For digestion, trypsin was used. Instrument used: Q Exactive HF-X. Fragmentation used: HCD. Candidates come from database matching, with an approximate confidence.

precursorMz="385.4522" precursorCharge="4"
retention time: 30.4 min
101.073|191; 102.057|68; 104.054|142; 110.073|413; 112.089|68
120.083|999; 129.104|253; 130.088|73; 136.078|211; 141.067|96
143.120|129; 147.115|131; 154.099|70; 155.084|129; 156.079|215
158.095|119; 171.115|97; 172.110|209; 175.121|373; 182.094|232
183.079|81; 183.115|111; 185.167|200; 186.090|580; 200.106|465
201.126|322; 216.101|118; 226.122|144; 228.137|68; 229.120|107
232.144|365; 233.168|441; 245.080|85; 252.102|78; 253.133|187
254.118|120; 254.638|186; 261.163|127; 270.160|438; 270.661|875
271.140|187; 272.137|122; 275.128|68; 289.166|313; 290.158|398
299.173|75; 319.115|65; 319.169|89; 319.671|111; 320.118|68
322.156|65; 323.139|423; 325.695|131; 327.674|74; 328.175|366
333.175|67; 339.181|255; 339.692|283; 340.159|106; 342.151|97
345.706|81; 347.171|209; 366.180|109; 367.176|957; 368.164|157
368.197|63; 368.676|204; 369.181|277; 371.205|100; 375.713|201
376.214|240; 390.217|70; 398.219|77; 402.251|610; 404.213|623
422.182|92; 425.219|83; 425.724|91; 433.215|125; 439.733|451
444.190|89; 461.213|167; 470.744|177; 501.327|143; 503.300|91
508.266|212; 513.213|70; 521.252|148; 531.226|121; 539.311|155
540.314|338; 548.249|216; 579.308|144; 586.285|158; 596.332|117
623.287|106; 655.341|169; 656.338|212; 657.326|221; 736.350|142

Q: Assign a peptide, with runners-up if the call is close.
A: RVDHAVEALSNDGR
P(correct): 99%
Alternative assignments: n/a

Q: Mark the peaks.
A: 120.08 is b(2)-NH3++, 404.21 is b(7)++, 439.73 is b(8)++, 110.07 is imm. H, 290.16 is b(5)++, 175.12 is y(1), 232.14 is y(2), 339.69 is b(6)++, 548.25 is y(5), 508.27 is b(4), 347.17 is y(3), 254.64 is b(4)++, 461.21 is y(4), 579.31 is b(5), 531.23 is y(5)-NH3, 158.10 is y(1)-NH3, 371.21 is b(3), 444.19 is y(4)-NH3, 112.09 is imm. R-NH3, 102.06 is imm. E

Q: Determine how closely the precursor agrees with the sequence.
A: theoretical_mz=385.4472; error=+13.0 ppm.